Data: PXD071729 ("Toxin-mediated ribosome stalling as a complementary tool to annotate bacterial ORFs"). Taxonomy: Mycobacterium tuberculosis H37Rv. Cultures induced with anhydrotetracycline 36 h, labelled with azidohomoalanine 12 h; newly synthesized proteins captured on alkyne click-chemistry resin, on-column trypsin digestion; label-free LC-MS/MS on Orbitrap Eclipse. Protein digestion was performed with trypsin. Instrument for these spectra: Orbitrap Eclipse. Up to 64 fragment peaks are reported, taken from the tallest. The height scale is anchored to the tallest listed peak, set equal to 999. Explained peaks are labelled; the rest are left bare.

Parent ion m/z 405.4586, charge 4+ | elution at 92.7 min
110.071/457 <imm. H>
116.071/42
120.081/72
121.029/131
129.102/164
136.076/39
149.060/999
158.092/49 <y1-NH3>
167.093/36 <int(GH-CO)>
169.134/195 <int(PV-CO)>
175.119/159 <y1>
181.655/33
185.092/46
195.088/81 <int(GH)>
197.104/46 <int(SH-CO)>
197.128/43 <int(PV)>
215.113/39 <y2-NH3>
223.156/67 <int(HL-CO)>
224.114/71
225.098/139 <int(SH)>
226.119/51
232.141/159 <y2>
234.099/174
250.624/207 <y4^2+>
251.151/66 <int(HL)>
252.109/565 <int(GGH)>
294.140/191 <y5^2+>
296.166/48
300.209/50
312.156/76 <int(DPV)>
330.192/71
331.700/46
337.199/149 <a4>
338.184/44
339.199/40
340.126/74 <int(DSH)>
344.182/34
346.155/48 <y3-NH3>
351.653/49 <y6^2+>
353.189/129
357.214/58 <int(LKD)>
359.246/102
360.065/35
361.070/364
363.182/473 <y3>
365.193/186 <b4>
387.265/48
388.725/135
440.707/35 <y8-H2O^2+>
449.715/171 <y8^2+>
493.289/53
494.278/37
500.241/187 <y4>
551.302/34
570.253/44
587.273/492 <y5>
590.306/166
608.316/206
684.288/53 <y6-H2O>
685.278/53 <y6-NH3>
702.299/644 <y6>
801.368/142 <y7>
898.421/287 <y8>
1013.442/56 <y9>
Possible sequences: {"IGGHLKDPVDSHMGR": "99%"}
Molecular formula: C68H111N23O21S | Theoretical neutral mass: 1617.8046 Da | Error: +0.5 ppm | Backbone bonds with an ion: 10 of 14 | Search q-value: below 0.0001 | Species: Mycobacterium tuberculosis | Neutral mass: 1617.805 Da